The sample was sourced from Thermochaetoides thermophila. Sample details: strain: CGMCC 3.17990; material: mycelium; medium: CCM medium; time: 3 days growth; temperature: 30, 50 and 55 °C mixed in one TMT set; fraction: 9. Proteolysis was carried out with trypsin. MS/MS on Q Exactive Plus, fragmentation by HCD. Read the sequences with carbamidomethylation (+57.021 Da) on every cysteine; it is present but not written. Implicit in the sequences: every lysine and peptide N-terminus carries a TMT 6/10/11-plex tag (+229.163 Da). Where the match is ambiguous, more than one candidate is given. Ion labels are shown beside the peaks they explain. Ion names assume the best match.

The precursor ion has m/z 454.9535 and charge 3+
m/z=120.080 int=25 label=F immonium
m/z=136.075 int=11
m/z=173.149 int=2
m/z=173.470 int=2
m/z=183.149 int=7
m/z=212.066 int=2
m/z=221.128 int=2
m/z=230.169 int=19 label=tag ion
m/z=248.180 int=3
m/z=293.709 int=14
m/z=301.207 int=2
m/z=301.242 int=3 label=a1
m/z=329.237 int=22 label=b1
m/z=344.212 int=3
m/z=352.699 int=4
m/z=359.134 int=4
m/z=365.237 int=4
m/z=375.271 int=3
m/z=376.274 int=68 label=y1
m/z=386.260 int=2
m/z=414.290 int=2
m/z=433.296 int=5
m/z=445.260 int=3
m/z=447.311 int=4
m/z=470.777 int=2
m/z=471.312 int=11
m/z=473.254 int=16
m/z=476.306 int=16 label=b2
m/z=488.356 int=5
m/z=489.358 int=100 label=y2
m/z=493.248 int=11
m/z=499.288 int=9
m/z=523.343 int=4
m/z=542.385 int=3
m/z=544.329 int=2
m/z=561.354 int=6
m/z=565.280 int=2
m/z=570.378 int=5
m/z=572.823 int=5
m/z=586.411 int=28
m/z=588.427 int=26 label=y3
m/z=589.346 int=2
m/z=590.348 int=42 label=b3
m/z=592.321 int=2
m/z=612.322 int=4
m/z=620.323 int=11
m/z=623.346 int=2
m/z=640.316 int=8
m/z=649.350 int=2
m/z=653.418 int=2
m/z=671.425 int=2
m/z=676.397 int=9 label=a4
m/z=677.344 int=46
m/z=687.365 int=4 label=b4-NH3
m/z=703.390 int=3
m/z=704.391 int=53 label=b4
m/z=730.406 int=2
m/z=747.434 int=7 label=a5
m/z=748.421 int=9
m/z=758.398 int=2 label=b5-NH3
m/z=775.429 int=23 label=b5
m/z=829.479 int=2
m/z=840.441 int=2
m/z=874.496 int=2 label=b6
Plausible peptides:
* VFNNAVLK	0.99
Modifications: only the fixed ones; Elemental formula: C58[13C]8H109N13[15N]2O15; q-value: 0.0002; Protein match: NAD-specific glutamate dehydrogenase (CTHT_0027020, G0S6V6); Location: 542-549; Taxon: Chaetomium thermophilum; Residues the ladder does not order: none